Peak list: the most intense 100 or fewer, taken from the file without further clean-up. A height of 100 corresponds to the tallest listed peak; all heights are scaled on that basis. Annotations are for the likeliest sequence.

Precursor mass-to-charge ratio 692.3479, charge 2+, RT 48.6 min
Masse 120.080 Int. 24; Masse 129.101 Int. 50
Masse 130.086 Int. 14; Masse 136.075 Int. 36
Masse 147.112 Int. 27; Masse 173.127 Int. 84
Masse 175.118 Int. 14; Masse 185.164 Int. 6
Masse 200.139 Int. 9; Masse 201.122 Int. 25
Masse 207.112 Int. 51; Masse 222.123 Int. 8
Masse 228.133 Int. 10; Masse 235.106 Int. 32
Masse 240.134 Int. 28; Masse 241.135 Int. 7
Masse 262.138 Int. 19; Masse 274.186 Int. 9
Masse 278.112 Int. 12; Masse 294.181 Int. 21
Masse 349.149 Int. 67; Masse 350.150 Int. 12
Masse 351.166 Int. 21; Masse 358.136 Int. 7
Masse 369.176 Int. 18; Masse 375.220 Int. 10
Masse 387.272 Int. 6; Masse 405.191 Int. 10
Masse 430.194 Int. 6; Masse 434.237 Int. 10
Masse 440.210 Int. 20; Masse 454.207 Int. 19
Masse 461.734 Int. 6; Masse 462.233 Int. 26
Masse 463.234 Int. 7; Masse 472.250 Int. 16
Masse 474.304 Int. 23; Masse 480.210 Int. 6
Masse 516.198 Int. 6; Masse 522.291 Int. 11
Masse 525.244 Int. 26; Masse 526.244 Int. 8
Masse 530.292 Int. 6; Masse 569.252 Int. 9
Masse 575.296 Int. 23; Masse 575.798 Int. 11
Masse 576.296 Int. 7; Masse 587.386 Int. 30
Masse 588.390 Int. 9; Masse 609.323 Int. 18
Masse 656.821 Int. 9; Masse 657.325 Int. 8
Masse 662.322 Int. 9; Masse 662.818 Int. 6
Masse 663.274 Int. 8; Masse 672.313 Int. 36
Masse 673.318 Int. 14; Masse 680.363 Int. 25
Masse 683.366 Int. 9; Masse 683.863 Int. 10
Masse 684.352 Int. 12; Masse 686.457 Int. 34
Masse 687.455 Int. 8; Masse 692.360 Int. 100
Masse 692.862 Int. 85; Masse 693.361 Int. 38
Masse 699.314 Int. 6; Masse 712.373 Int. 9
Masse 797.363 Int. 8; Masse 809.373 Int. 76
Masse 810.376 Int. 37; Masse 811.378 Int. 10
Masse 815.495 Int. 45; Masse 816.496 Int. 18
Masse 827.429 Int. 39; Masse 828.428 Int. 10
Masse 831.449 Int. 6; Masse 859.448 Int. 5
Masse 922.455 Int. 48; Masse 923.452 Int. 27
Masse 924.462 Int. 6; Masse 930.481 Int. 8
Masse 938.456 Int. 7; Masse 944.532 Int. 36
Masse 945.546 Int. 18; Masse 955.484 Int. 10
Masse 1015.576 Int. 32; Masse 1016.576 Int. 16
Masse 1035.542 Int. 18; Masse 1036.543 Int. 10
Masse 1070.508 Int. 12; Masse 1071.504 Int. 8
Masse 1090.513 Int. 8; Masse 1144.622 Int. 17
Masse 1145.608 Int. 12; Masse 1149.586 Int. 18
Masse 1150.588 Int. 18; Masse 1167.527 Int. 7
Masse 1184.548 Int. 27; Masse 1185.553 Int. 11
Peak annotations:
m/z 147.11: y1 +K
m/z 294.18: y2 +F
m/z 454.21: y3 +C(cam)
m/z 525.24: y4 +A
m/z 672.31: y5 +F
m/z 809.37: y6 +H
m/z 405.19: y6++
m/z 922.46: y7 +L
m/z 461.73: y7++
m/z 1035.54: y8 +L
m/z 1149.59: y9 +N
m/z 575.30: y9++
m/z 656.82: y10++ +Y
m/z 235.11: b2 +AY
m/z 349.15: b3 +N
m/z 462.23: b4 +L
m/z 712.37: b6 +LH
m/z 859.45: b7 +F
m/z 930.48: b8 +A
m/z 1090.51: b9 +C(cam)
m/z 129.10: y1-H2O
m/z 130.09: y1-NH3
m/z 207.11: a2
m/z 434.24: a4
m/z 831.45: a7
m/z 516.20: internal-HFAC(cam)
m/z 120.08: Imm-F
m/z 136.08: Imm-Y
m/z 350.15: b3 isotope
m/z 463.23: b4 isotope
m/z 526.24: y4 isotope
m/z 575.80: y9++ isotope
m/z 576.30: y9++ 2nd isotope
m/z 657.33: y10++ isotope
m/z 673.32: y5 isotope
m/z 810.38: y6 isotope
m/z 811.38: y6 2nd isotope
m/z 923.45: y7 isotope
m/z 924.46: y7 2nd isotope
m/z 1036.54: y8 isotope
m/z 1150.59: y9 isotope
Ranked matches:
  AYNLLHFAC(cam)FK: 0.99
Mods: carbamidomethylation on C9 | Formula: C66H94N16O15S | Precursor mass error: +0.5 ppm | Matched intensity: 43% | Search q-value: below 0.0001 | Source protein: DNA replication licensing factor MCM3 (mcm-3, Q9XVR7) | Position in protein: 642-652 | Taxon: Caenorhabditis elegans | Precursor neutral mass: 1382.681 Da | Order not shown by the fragments: none

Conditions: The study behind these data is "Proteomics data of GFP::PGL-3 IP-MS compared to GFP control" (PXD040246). The analysed material came from Caenorhabditis elegans. Experimental condition: material: embryos; treatment: heat stress (26 °C); extract: GFP-Trap immunoprecipitation. Cleavage enzyme: trypsin. Which instrument and fragmentation? Orbitrap Exploris 480 and HCD.